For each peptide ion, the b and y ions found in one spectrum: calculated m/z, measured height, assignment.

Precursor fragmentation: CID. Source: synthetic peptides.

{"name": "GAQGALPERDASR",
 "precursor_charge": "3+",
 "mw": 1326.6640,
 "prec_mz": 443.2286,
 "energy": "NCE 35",
 "productMz": [129.066, 167.098, 175.119, 257.124, 262.151, 302.662, 314.146, 333.188, 367.183, 385.183, 415.709, 472.251, 498.249, 498.267, 507.770, 533.767, 536.281, 577.283, 595.320, 600.310, 604.316, 635.829, 724.362],
 "rel_int": [1, 1, 1, 6, 1, 1, 2, 1, 1, 3, 18, 13, 3, 3, 11, 1, 100, 1, 1, 15, 1, 1, 1],
 "annotation": ["b2", "y3++", "y1", "b3", "y2", "y5++", "b4", "y3", "y6++", "b5", "y7++", "y8++", "b10++", "b6", "y9++", "b11++", "y10++", "b12++", "b7", "y11++", "y5", "y12++", "b8"]}

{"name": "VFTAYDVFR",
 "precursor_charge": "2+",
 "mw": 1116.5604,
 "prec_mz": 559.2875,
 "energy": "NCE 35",
 "productMz": [175.119, 247.144, 322.187, 348.192, 350.177, 385.695, 419.229, 421.256, 436.219, 509.753, 536.283, 582.292, 697.319, 699.346, 770.383, 796.388, 871.431, 943.456, 1018.499],
 "rel_int": [2, 24, 7, 10, 1, 1, 7, 4, 8, 3, 15, 5, 2, 33, 20, 4, 100, 2, 2],
 "annotation": ["y1", "b2", "y2", "b3", "y5++", "y6++", "b4", "y3", "y7++", "y8++", "y4", "b5", "b6", "y5", "y6", "b7", "y7", "b8", "y8"]}

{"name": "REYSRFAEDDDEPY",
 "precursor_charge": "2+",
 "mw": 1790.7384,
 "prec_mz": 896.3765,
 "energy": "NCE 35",
 "productMz": [279.134, 286.151, 408.177, 449.214, 455.730, 520.251, 523.203, 536.246, 577.765, 635.278, 638.230, 672.273, 692.792, 753.257, 757.313, 805.840, 818.326, 839.416, 882.300, 910.453, 953.337, 1039.496, 1100.406, 1154.522, 1256.507, 1269.549, 1343.539, 1384.576, 1506.602, 1513.619, 1635.645],
 "rel_int": [2, 1, 1, 1, 2, 10, 1, 4, 56, 61, 1, 1, 100, 1, 44, 2, 1, 1, 1, 1, 1, 1, 1, 2, 1, 1, 1, 3, 2, 1, 1],
 "annotation": ["y2", "b2", "y3", "b3", "b7++", "b8++", "y4", "b4", "b9++", "b10++", "y5", "y11++", "b11++", "y6", "b12++", "b13++", "y13++", "b6", "y7", "b7", "y8", "b8", "y9", "b9", "y10", "b10", "y11", "b11", "y12", "b12", "y13"]}

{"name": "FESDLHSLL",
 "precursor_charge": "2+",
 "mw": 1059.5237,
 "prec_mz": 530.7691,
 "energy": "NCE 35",
 "productMz": [235.142, 245.186, 277.118, 332.218, 349.198, 364.150, 365.164, 392.714, 408.680, 465.222, 469.277, 479.177, 582.361, 592.261, 697.388, 729.320, 784.420, 816.352, 913.463, 929.436],
 "rel_int": [1, 2, 44, 2, 1, 4, 2, 1, 3, 34, 7, 5, 10, 2, 6, 8, 100, 4, 5, 20],
 "annotation": ["y4++", "y2", "b2", "y3", "y6++", "b3", "b6++", "y7++", "b7++", "b8++", "y4", "b4", "y5", "b5", "y6", "b6", "y7", "b7", "y8", "b8"]}

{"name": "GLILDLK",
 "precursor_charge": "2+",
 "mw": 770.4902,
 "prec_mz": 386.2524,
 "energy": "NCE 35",
 "productMz": [147.113, 171.113, 260.197, 284.197, 301.200, 357.742, 375.224, 397.281, 488.308, 512.308, 601.392, 625.392, 714.476],
 "rel_int": [2, 26, 12, 35, 15, 21, 10, 3, 93, 11, 100, 3, 1],
 "annotation": ["y1", "b2", "y2", "b3", "y5++", "y6++", "y3", "b4", "y4", "b5", "y5", "b6", "y6"]}

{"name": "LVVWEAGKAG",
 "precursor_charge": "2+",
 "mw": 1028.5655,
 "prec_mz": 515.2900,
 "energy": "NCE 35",
 "productMz": [147.076, 202.119, 213.160, 266.640, 275.171, 312.228, 332.193, 403.230, 409.214, 442.255, 458.748, 477.774, 498.307, 532.273, 627.350, 698.387, 718.352, 755.409, 817.420, 883.504, 916.489, 954.541],
 "rel_int": [1, 1, 40, 1, 6, 19, 18, 26, 29, 84, 1, 100, 17, 27, 19, 19, 64, 13, 89, 59, 2, 2],
 "annotation": ["y2", "y5++", "b2", "y6++", "y3", "b3", "y4", "y5", "y8++", "b8++", "y9++", "b9++", "b4", "y6", "b5", "b6", "y7", "b7", "y8", "b8", "y9", "b9"]}

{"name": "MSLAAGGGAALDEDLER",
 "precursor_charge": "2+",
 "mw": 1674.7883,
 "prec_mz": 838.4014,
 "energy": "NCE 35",
 "productMz": [304.162, 332.164, 403.201, 417.246, 474.238, 480.735, 516.254, 531.260, 532.273, 544.765, 573.275, 588.281, 601.786, 637.305, 645.302, 661.315, 672.823, 716.340, 729.365, 772.881, 776.342, 787.377, 889.426, 900.461, 960.463, 1015.488, 1031.500, 1088.522, 1145.543, 1202.565, 1259.557, 1273.602, 1344.639, 1372.641, 1457.723, 1501.684, 1544.755],
 "rel_int": [2, 2, 4, 4, 5, 1, 1, 3, 8, 1, 1, 2, 1, 4, 4, 13, 8, 12, 16, 3, 47, 14, 45, 13, 65, 8, 22, 30, 39, 100, 4, 42, 12, 3, 1, 6, 1],
 "annotation": ["y2", "b3", "b4", "y3", "b5", "y8++", "y9++", "b6", "y4", "y10++", "y11++", "b7", "y12++", "y13++", "b8", "y5", "y14++", "b9", "y15++", "y16++", "y6", "b10", "y7", "b11", "y8", "b12", "y9", "y10", "y11", "y12", "b14", "y13", "y14", "b15", "y15", "b16", "y16"]}

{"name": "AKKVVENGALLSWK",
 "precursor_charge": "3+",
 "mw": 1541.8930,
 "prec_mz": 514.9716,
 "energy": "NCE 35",
 "productMz": [147.113, 164.621, 167.100, 200.139, 210.616, 214.155, 263.689, 267.158, 328.211, 328.234, 333.192, 387.729, 413.743, 420.224, 427.303, 444.751, 505.803, 509.272, 526.371, 533.308, 562.345, 605.861, 608.340, 646.392, 655.414, 672.388, 698.901, 717.429, 736.435, 769.457, 774.451, 826.478, 888.494, 897.515, 1010.599, 1017.536, 1116.605, 1123.683, 1210.715, 1215.673],
 "rel_int": [1, 1, 1, 6, 1, 1, 1, 2, 7, 7, 11, 3, 1, 51, 20, 2, 1, 1, 12, 89, 10, 4, 2, 100, 18, 56, 10, 25, 8, 7, 28, 4, 13, 10, 3, 2, 1, 1, 1, 1],
 "annotation": ["y1", "b3++", "y2++", "b2", "y3++", "b4++", "b5++", "y4++", "b6++", "b3", "y2", "y7++", "b8++", "y3", "b4", "y8++", "b10++", "y9++", "b5", "y4", "b11++", "b12++", "y11++", "y5", "b6", "y12++", "b13++", "y6", "y13++", "b7", "y7", "b8", "y8", "b9", "b10", "y9", "y10", "b11", "b12", "y11"]}

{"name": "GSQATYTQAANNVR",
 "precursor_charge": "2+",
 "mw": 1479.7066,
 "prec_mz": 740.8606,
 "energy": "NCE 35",
 "productMz": [273.119, 274.187, 344.156, 388.230, 437.230, 445.204, 502.273, 569.286, 573.310, 604.805, 608.267, 644.347, 668.834, 709.315, 712.350, 772.406, 837.374, 873.454, 908.411, 979.448, 1036.517, 1093.491, 1137.565, 1207.534, 1208.602, 1306.602, 1336.660],
 "rel_int": [4, 11, 8, 23, 1, 13, 77, 2, 79, 1, 26, 73, 13, 19, 3, 43, 22, 100, 35, 42, 64, 16, 39, 14, 21, 21, 1],
 "annotation": ["b3", "y2", "b4", "y3", "y8++", "b5", "y4", "y10++", "y5", "y11++", "b6", "y6", "y12++", "b7", "y13++", "y7", "b8", "y8", "b9", "b10", "y9", "b11", "y10", "b12", "y11", "b13", "y12"]}

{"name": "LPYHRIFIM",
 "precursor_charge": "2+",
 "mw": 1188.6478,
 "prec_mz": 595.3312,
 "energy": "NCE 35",
 "productMz": [211.144, 256.137, 263.142, 334.187, 340.202, 374.207, 390.729, 408.731, 410.211, 464.264, 490.263, 511.266, 520.806, 523.295, 538.789, 667.367, 679.396, 780.452, 816.455, 927.520, 979.518, 1040.604, 1076.571],
 "rel_int": [3, 1, 6, 1, 1, 5, 3, 5, 3, 57, 19, 10, 100, 5, 64, 6, 10, 10, 18, 14, 18, 5, 2],
 "annotation": ["b2", "b4++", "y2", "b5++", "y5++", "b3", "b6++", "y6++", "y3", "b7++", "y7++", "b4", "b8++", "y4", "y8++", "b5", "y5", "b6", "y6", "b7", "y7", "b8", "y8"]}

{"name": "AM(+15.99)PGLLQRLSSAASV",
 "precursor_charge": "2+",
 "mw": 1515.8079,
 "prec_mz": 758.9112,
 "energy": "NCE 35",
 "productMz": [219.080, 276.155, 316.133, 347.193, 373.154, 434.225, 442.245, 486.238, 498.787, 516.296, 521.257, 542.303, 585.819, 599.322, 601.349, 621.337, 634.341, 649.875, 656.856, 700.372, 723.393, 727.381, 790.442, 883.482, 918.500, 996.566, 1031.584, 1083.598, 1144.668, 1170.630, 1201.690, 1241.667, 1298.743, 1312.704, 1445.778],
 "rel_int": [1, 1, 1, 1, 1, 3, 1, 3, 1, 1, 3, 4, 2, 4, 1, 28, 3, 100, 62, 37, 1, 7, 5, 4, 6, 10, 7, 12, 1, 5, 1, 8, 15, 2, 1],
 "annotation": ["b2", "y3", "b3", "y4", "b4", "y5", "b8++", "b5", "b9++", "y10++", "y6", "b10++", "b11++", "b6", "y12++", "b12++", "y7", "y13++", "b13++", "b14++", "y14++", "b7", "y8", "b8", "y9", "b9", "y10", "b10", "y11", "b11", "y12", "b12", "y13", "b13", "y14"]}

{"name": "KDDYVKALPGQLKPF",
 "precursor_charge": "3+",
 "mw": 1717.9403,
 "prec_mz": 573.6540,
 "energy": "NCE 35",
 "productMz": [166.086, 180.082, 196.121, 244.129, 263.139, 311.148, 316.692, 345.203, 359.156, 375.195, 391.234, 393.729, 410.714, 450.271, 467.256, 504.318, 515.782, 522.219, 544.293, 549.837, 599.371, 608.322, 621.288, 632.377, 664.864, 680.903, 689.398, 728.912, 738.417, 749.383, 777.438, 786.451, 795.930, 820.420, 899.535, 933.504, 970.572, 1030.557, 1087.578, 1098.667, 1197.735, 1215.637, 1328.721],
 "rel_int": [1, 1, 1, 3, 43, 3, 1, 1, 6, 1, 6, 75, 5, 8, 31, 6, 5, 3, 3, 7, 6, 7, 29, 4, 14, 15, 13, 59, 23, 17, 4, 100, 91, 7, 5, 39, 6, 1, 1, 3, 1, 2, 5],
 "annotation": ["y1", "b3++", "y3++", "b2", "y2", "b5++", "y5++", "y6++", "b3", "b6++", "y3", "y7++", "b7++", "y8++", "b8++", "y4", "b9++", "b4", "b10++", "y10++", "y11++", "b11++", "b5", "y5", "b12++", "y12++", "y6", "b13++", "y13++", "b6", "b14++", "y7", "y14++", "b7", "y8", "b8", "y9", "b9", "b10", "y10", "y11", "b11", "b12"]}

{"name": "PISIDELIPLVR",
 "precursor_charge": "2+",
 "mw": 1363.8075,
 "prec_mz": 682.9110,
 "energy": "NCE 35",
 "productMz": [211.144, 274.187, 298.176, 387.271, 411.260, 420.271, 477.785, 484.324, 526.287, 534.327, 577.843, 597.408, 634.385, 655.330, 710.492, 768.414, 839.535, 881.498, 954.562, 978.551, 1067.646, 1091.635, 1154.678, 1190.703, 1267.762],
 "rel_int": [4, 1, 7, 1, 4, 1, 1, 100, 16, 1, 1, 35, 1, 7, 20, 17, 27, 27, 43, 1, 12, 1, 58, 3, 2],
 "annotation": ["b2", "y2", "b3", "y3", "b4", "y7++", "y8++", "y4", "b5", "y9++", "y10++", "y5", "y11++", "b6", "y6", "b7", "y7", "b8", "y8", "b9", "y9", "b10", "y10", "b11", "y11"]}

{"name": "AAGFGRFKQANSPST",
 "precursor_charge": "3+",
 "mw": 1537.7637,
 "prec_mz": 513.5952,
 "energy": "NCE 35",
 "productMz": [143.081, 200.103, 207.098, 280.651, 304.150, 347.171, 354.185, 391.182, 404.193, 418.232, 482.262, 490.246, 505.225, 517.780, 560.294, 568.296, 574.802, 576.262, 618.318, 666.844, 670.341, 698.852, 704.321, 707.362, 710.360, 734.371, 832.416, 835.457, 963.516, 1148.596],
 "rel_int": [1, 1, 1, 1, 5, 2, 1, 2, 1, 1, 2, 3, 4, 1, 1, 1, 7, 2, 12, 3, 10, 100, 22, 1, 47, 6, 1, 1, 1, 1],
 "annotation": ["b2", "b3", "y2", "b6++", "y3", "b4", "b7++", "y4", "b5", "b8++", "b9++", "y9++", "y5", "b10++", "b6", "y10++", "b11++", "y6", "b12++", "b13++", "y12++", "y13++", "y7", "b7", "b14++", "y14++", "y8", "b8", "b9", "b11"]}